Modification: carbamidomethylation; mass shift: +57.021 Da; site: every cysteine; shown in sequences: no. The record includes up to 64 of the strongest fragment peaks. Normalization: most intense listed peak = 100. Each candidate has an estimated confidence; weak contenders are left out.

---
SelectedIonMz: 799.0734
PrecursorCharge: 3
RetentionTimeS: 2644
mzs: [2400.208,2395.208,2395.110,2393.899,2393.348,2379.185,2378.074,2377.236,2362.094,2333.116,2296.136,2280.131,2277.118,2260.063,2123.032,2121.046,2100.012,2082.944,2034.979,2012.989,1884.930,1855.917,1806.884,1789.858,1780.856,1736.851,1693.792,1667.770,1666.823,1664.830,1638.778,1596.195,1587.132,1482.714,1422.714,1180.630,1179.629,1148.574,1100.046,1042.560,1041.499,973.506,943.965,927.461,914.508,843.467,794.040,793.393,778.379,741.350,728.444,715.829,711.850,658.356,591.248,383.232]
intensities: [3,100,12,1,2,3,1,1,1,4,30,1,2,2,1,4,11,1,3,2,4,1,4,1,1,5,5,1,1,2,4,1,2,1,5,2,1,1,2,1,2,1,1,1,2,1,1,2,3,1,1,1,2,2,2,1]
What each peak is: 728.444 [y6] | 843.467 [y7] | 914.508 [y8] | 1042.560 [y9] | 1179.629 [y10] | 1422.714 [y13] | 711.850 [y13 2+] | 1638.778 [y15] | 1884.930 [y17] | 2012.989 [y18] | 2100.012 [y19] | 1100.046 [y20 2+] | 2296.136 [y21] | 1148.574 [y21 2+] | 383.232 [b4] | 658.356 [b6] | 973.506 [b9] | 741.350 [b14 2+] | 1667.770 [b16] | 1780.856 [b17] | 1041.499 [y19-H2O 2+] | 793.393 [prec-NH3 3+] | 2395.208 [prec] | 1180.630 [y10 isotope]
Shortlist:
1. VPVSQFVTDAGDHQADILNNVR	99%
Chemical formula: C103H163N31O35 | Calculated monoisotopic mass: 2394.1928 Da | Error: +2.3 ppm | Explained intensity: 70% | Cleavages seen: 14 of 21 | Organism: Chryseobacterium nematophagum | Precursor neutral mass: 2394.198 Da | Order not fixed by the main ion series: T8-D9, A10-D12, L18-R22

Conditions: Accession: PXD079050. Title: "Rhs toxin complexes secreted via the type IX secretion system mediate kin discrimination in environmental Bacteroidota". Source organism: Chryseobacterium nematophagum. Conditions of this sample: material: culture supernatant (secreted proteins); time: overnight culture; extract: TCA precipitation. Digestion was done with trypsin. MS instrument: timsTOF HT.